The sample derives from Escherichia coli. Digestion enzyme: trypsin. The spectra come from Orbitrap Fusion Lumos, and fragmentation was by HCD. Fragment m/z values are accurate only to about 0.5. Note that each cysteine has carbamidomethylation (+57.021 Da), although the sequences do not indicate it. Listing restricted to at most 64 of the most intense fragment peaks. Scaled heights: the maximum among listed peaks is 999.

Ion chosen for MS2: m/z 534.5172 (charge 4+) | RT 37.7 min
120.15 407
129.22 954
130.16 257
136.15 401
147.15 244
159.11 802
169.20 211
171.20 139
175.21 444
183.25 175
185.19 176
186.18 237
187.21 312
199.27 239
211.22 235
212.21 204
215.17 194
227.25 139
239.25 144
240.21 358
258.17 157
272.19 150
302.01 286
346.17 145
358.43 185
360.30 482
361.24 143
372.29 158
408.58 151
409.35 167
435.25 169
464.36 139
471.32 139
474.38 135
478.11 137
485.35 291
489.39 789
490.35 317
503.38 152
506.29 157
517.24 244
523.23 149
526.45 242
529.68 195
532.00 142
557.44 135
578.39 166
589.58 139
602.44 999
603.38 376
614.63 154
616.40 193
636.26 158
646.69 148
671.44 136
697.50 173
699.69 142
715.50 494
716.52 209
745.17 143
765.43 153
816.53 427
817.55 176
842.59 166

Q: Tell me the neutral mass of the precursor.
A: The neutral mass is 2134.040 Da, from (m/z − 1.00728) × 4.

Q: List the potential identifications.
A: EQWGKLTDDDMTIIEGKR
Confidence: confident

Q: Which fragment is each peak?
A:
  175.21 y1
  360.30 y3
  489.39 y4
  602.44 y5
  715.50 y6
  358.43 y6++
  816.53 y7
  532.00 y9++
  589.58 y10++
  258.17 b2
  471.32 y4-H2O
  240.21 b2-H2O
  697.50 y12++ or y6-H2O
  159.11 immonium W
  361.24 y3 M+1
  490.35 y4 M+1
  603.38 y5 M+1
  716.52 y6 M+1
  817.55 y7 M+1

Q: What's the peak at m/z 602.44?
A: It is y5 at m/z 602.44: the last 5 residues (IEGKR), charge 1+.

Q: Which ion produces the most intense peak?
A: The annotation at m/z 602.44 is y5, which stands for the last 5 residues (IEGKR), charge 1+.

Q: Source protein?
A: UPF0337 protein YjbJ (yjbJ, P68207), residues 19 to 36.